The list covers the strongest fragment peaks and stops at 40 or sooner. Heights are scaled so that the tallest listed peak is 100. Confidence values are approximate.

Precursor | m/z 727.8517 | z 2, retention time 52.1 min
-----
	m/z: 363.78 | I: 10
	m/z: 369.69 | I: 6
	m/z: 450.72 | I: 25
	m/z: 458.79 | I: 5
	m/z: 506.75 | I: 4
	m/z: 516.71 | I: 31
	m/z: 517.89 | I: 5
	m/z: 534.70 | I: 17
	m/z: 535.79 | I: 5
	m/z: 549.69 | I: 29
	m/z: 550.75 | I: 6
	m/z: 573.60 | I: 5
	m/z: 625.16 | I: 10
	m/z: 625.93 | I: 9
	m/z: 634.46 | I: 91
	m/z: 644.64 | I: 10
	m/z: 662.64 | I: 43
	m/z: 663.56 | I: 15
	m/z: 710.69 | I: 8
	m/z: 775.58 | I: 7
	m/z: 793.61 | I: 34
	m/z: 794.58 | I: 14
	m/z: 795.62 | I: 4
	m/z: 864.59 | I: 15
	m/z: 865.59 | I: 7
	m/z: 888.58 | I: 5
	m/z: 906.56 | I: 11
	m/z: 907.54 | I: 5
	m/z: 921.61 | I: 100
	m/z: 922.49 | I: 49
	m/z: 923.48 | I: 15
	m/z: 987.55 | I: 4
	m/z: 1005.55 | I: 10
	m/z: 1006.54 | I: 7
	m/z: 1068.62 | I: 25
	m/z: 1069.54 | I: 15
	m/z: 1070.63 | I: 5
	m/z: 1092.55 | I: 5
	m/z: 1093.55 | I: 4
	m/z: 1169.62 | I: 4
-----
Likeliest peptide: MGPTFGAMIVSGMR
Assignment confidence: 0.99
Mods: none | Formula: C62H103N17O17S3 | Calculated mass: 1453.6880 Da | Error: +0.6 ppm | Bonds covered: 9 of 13 | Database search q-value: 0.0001 | Protein match: Thiamine thiazole synthase, chloroplastic (THI1, A8J9T5) | Protein positions: 315-328 | Taxon: Chlamydomonas reinhardtii | Order not shown by the fragments: M1-P3, G12-R14
Fragment ions:
-----
	m/z: 363.78 | I: 10 [unassigned]
	m/z: 369.69 | I: 6 [unassigned]
	m/z: 450.72 | I: 25 [unassigned]
	m/z: 458.79 | I: 5 [unassigned]
	m/z: 506.75 | I: 4 [unassigned]
	m/z: 516.71 | I: 31 [unassigned]
	m/z: 517.89 | I: 5 [unassigned]
	m/z: 534.70 | I: 17 [b5 or y10(2+)]
	m/z: 535.79 | I: 5 [unassigned]
	m/z: 549.69 | I: 29 [y5]
	m/z: 550.75 | I: 6 [y5+i]
	m/z: 573.60 | I: 5 [b6-H2O]
	m/z: 625.16 | I: 10 [y12-H2O(2+)]
	m/z: 625.93 | I: 9 [unassigned]
	m/z: 634.46 | I: 91 [unassigned]
	m/z: 644.64 | I: 10 [y6-H2O or b7-H2O]
	m/z: 662.64 | I: 43 [y6]
	m/z: 663.56 | I: 15 [y6+i]
	m/z: 710.69 | I: 8 [unassigned]
	m/z: 775.58 | I: 7 [unassigned]
	m/z: 793.61 | I: 34 [y7]
	m/z: 794.58 | I: 14 [y7+i]
	m/z: 795.62 | I: 4 [unassigned]
	m/z: 864.59 | I: 15 [y8]
	m/z: 865.59 | I: 7 [y8+i]
	m/z: 888.58 | I: 5 [b9-H2O]
	m/z: 906.56 | I: 11 [b9]
	m/z: 907.54 | I: 5 [b9+i]
	m/z: 921.61 | I: 100 [y9]
	m/z: 922.49 | I: 49 [y9+i]
	m/z: 923.48 | I: 15 [unassigned]
	m/z: 987.55 | I: 4 [b10-H2O]
	m/z: 1005.55 | I: 10 [b10]
	m/z: 1006.54 | I: 7 [b10+i]
	m/z: 1068.62 | I: 25 [y10]
	m/z: 1069.54 | I: 15 [y10+i]
	m/z: 1070.63 | I: 5 [unassigned]
	m/z: 1092.55 | I: 5 [b11]
	m/z: 1093.55 | I: 4 [b11+i]
	m/z: 1169.62 | I: 4 [y11]
-----

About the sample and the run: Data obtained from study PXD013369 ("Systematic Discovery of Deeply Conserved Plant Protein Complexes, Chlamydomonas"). The sample was prepared from Chlamydomonas reinhardtii. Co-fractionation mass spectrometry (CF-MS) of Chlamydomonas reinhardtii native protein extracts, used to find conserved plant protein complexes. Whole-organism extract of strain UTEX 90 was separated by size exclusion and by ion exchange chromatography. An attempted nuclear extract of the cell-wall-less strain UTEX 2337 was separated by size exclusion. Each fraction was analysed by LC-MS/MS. Protease for the digest: trypsin. Ion dissociation was performed by CID. Fragment m/z values are accurate only to about 0.5.